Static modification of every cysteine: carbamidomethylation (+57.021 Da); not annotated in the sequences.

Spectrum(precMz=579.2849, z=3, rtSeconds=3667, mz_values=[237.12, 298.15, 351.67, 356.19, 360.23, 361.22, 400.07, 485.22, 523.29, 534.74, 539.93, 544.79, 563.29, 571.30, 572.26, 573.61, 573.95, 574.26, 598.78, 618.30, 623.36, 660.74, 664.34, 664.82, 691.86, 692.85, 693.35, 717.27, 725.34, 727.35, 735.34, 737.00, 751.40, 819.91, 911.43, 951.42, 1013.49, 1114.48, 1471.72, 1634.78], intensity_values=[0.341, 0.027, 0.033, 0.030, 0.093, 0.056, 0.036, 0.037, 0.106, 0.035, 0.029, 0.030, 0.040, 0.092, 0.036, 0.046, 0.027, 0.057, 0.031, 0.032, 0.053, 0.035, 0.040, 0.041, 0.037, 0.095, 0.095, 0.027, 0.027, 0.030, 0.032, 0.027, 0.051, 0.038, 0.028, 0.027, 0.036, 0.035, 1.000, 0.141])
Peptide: TYSGWKDFEVYGGVK - near certain
Molecular formula: C82H114N18O24 | Mass error: +4.3 ppm | Share of listed intensity explained: 71% | Backbone bonds with an ion: 10 of 14 | Taxon: Flavobacterium johnsoniae | Neutral mass: 1734.833 Da | Order taken from the database: D7-F8, G12-K15
Ion assignments: a2+ at 237.12, y4+ at 360.23, y5+ at 523.29, y10++ at 571.30, precursor-NH3+++ at 573.61, y11++ at 664.34, y12++ at 692.85, y12++ isotope at 693.35, y13-H2O++ at 727.35, y7+ at 751.40, y9+ at 1013.49, b9+ at 1114.48, y13+ at 1471.72, y14+ at 1634.78

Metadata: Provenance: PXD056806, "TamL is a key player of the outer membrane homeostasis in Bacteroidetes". Species: Flavobacterium johnsoniae. Sample conditions: medium: CYE medium. Proteolysis was carried out with trypsin. For these measurements the instrument was timsTOF Pro.